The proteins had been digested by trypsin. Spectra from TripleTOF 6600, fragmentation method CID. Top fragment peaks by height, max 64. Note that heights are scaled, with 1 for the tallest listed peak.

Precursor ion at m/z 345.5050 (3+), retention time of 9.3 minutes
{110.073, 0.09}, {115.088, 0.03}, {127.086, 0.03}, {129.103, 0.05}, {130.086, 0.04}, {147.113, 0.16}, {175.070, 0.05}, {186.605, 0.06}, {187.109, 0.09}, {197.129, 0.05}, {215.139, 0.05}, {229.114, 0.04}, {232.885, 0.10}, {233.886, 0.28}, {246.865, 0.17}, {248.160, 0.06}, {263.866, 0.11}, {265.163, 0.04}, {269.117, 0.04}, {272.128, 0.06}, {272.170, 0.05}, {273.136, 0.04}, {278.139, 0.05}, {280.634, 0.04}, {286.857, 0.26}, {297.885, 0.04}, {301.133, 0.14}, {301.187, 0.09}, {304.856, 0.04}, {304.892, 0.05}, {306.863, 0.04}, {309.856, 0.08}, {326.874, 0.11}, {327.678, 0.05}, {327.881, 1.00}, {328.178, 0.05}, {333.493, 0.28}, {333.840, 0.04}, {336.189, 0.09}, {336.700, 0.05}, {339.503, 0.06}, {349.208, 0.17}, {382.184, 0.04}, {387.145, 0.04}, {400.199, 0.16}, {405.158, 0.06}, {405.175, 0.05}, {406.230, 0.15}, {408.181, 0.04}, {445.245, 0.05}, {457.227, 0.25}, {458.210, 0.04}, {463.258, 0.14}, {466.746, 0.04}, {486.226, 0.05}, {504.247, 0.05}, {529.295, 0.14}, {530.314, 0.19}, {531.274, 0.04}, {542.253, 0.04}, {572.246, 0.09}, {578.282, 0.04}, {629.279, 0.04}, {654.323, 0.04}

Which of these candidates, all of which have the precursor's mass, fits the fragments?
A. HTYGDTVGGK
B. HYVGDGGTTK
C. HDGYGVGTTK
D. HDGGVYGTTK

Best fit: B
Matched ions (b and y): 1 for A, 12 for B, 5 for C and 5 for D.

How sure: almost certain, 99%
Assignments: 457.23 (b4), 349.21 (y3), 147.11 (y1), 400.20 (b3), 406.23 (y4), 301.13 (b2), 463.26 (y5), 110.07 (imm(H)), 572.25 (b5), 248.16 (y2), 339.50 (precursor-H2O+++), 129.10 (y1-H2O), 445.25 (y5-H2O), 130.09 (y1-NH3), 229.11 (b4++), 273.14 (a2), 280.63 (y6-H2O++), 382.18 (b3-H2O), 578.28 (y6), 629.28 (b6)